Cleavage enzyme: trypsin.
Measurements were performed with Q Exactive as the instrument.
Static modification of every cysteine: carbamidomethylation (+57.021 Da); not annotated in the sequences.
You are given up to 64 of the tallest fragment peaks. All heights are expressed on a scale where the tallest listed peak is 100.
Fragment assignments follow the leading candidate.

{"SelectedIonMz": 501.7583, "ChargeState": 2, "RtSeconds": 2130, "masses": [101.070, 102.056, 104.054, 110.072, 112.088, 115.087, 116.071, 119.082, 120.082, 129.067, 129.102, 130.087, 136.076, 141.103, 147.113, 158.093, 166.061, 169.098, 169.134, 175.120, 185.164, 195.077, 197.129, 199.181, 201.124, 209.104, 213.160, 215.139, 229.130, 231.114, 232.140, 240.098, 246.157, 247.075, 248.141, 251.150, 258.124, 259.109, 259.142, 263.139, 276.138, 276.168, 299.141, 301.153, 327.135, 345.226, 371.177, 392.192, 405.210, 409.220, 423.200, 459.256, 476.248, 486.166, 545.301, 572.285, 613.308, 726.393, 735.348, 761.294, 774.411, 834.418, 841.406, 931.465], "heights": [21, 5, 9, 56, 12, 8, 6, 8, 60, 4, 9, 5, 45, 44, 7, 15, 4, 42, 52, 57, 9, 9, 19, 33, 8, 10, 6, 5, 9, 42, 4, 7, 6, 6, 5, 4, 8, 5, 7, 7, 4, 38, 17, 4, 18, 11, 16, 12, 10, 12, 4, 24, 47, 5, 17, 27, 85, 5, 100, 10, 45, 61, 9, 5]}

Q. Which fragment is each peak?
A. 175.12 is y(1) +R, 246.16 is y(2) +A, 409.22 is y(3) +Y, 572.29 is y(4) +Y, 735.35 is y(5) +Y, 834.42 is y(6) +V, 931.47 is y(7) +P, 169.10 is b(2) +AP, 158.09 is y(1)-NH3, 229.13 is y(2)-NH3, 392.19 is y(3)-NH3, 141.10 is a(2), 112.09 is R-NH3 immonium, 136.08 is Y immonium

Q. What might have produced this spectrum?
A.
- APVYYYAR | very high
Likely interfering peptide: QFQEMDIHAETR, 3+, precursor 502.24. Ions: 276.17 is y(2), 405.21 is y(3), 476.25 is y(4), 613.31 is y(5), 726.39 is y(6)